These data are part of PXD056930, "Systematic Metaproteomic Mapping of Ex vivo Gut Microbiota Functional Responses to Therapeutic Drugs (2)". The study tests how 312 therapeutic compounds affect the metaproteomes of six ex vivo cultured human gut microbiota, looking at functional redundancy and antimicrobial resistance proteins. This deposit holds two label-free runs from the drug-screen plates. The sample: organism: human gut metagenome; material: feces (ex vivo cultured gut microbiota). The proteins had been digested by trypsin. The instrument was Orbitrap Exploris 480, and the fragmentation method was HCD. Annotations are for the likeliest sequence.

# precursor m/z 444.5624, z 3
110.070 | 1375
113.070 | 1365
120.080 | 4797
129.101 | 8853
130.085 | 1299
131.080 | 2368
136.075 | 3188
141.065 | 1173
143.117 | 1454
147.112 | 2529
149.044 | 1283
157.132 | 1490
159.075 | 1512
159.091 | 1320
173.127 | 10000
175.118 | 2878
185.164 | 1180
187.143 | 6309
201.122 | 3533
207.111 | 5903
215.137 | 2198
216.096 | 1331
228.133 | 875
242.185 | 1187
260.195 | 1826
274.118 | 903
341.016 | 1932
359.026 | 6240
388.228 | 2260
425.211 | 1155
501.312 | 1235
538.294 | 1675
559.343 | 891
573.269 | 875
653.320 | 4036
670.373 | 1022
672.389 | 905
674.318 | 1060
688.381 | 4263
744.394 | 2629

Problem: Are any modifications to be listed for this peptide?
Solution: Negative.

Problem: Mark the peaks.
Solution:
  175.118 y1+ +R
  388.228 y3+ +NV
  501.312 y4+ +I
  744.394 y6+ +NE
  159.075 b2+ +GT
  141.065 b2-H2O+
  131.080 a2+
  159.091 Imm-W

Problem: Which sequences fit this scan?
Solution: GTDWKNEINVR
Estimated probability: 99%

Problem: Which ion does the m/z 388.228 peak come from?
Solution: mz=388.228; ion=y3+; description=the last 3 residues (NVR), charge 1+

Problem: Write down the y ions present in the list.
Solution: y1, y3, y4 and y6.

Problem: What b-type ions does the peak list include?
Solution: b2.

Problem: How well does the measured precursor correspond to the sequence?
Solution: The error is +1.8 ppm, given a calculated m/z of 444.5616.